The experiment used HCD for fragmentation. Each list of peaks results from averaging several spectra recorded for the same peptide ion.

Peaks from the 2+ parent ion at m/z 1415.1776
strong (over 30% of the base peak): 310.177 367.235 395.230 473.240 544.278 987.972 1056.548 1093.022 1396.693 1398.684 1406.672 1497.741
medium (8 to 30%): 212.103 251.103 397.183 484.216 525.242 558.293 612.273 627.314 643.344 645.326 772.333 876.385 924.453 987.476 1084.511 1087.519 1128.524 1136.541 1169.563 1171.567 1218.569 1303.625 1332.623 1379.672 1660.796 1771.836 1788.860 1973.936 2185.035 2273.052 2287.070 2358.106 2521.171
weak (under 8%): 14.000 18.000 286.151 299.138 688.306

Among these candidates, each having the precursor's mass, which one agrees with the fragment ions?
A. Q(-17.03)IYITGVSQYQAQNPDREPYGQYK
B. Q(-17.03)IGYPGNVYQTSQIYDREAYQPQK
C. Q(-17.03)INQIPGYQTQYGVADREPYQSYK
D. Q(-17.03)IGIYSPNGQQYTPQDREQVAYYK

Option D: Q(-17.03)IGIYSPNGQQYTPQDREQVAYYK. b and y ions matched: 2 for A, 0 for B, 2 for C and 20 for D.

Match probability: 99%
Explained peaks: [(310.177, "y2+"), (473.240, "y3+"), (544.278, "y4+"), (643.344, "y5+"), (1056.548, "y8+"), (1171.567, "y9+"), (1396.693, "y11+"), (1497.741, "y12+"), (1660.796, "y13+"), (1788.860, "y14+"), (1973.936, "y16+"), (987.476, "y16++"), (2185.035, "y18+"), (1093.022, "y18++"), (1136.541, "y19++"), (395.230, "b4+"), (558.293, "b5+"), (645.326, "b6+"), (1169.563, "b11+"), (1332.623, "b12+"), (1379.672, "y11-NH3+"), (1771.836, "y14-NH3+"), (1084.511, "y18-NH3++"), (627.314, "b6-H2O+"), (367.235, "a4+"), (1406.672, "prec-NH3++"), (212.103, "int. PN"), (251.103, "int. YS"), (286.151, "int. RE"), (299.138, "int. SPN"), (397.183, "int. PNGQ"), (525.242, "int. PNGQQ"), (688.306, "int. PNGQQY"), (987.972, "y16++ isotope")]